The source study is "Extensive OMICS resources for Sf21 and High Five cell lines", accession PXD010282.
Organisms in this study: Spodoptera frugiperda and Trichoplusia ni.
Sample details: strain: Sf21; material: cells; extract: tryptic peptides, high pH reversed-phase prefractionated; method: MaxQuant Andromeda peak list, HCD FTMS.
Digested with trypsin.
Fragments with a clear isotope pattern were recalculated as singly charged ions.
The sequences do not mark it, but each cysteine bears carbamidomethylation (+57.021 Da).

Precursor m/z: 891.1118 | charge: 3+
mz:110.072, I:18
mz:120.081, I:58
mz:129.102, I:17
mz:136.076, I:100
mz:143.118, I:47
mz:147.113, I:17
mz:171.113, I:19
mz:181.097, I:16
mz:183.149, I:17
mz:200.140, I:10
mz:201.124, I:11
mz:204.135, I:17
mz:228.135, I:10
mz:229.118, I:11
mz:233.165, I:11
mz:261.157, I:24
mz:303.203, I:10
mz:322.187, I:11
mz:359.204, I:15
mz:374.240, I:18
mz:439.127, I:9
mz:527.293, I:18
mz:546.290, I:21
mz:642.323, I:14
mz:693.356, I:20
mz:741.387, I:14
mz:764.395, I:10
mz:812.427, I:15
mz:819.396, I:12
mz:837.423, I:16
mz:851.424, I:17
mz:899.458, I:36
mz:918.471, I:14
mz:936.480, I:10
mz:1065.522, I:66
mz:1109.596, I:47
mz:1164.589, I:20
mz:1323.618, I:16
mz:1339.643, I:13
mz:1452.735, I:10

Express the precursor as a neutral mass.
2670.314 Da, from (m/z − 1.00728) × 3.

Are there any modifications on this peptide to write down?
No, none to report.

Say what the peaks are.
1065.522: b10, 120.081: imm. F, 143.118: int(LG-CO), 261.157: y3, 546.290: y6, 693.356: y7, 1164.589: b11, 171.113: int(LG), 374.240: y4, 110.072: imm. H, 204.135: y2, 147.113: y1, 851.424: y9, 129.102: y1-H2O, 1323.618: y14, 918.471: b9-H2O, 819.396: b8-H2O, 229.118: int(LD), 322.187: b3, 201.124: int(TV), 936.480: b9, 228.135: int(LGG), 764.395: y8

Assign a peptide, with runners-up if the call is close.
#1 AIHLDEGTVEVLAGTGEQSAFGDLGGK (prob. 0.99)

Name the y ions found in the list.
y1, y2, y3, y4, y6, y7, y8, y9 and y14.

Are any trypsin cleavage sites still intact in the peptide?
Zero missed sites.